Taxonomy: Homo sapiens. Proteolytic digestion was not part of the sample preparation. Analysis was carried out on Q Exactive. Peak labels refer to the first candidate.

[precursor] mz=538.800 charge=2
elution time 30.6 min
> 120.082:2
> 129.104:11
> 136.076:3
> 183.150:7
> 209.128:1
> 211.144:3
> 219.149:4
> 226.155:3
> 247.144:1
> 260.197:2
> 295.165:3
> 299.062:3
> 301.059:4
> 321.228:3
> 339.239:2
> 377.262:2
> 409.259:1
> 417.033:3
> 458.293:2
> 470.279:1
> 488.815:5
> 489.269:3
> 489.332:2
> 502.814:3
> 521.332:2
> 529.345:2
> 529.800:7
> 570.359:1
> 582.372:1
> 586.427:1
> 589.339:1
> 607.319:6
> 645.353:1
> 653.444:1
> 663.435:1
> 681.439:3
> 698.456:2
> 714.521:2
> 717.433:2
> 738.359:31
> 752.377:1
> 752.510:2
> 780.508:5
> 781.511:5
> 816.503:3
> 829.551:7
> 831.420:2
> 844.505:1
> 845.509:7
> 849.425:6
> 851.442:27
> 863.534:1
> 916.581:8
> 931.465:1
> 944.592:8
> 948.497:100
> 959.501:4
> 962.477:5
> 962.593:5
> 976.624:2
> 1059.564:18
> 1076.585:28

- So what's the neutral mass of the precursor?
  Evaluating 2 × (m/z − 1.00728) gives 1075.585 Da.

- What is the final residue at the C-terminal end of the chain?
  V (valine).

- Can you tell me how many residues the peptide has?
  A total of 9 residues.

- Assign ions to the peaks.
  607.319 y5, 738.359 y6, 851.442 y7, 948.497 y8, 226.155 b2, 339.239 b3, 470.279 b4, 931.465 y8-NH3, 209.128 b2-NH3, 321.228 b3-H2O, 1076.585 precursor, 183.150 internal PI-CO, 211.144 internal PI, 645.353 internal PIMFR, 120.082 immonium F

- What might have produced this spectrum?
  KPIMFRGEV
P(correct): 99%
Apparently also in the isolation window: VFDKVKVKI (2+), giving 247.144 b2, 260.197 y2, 586.427 y5, 714.521 y6, 717.433 b6, 829.551 y7, 944.592 b8, 976.624 y8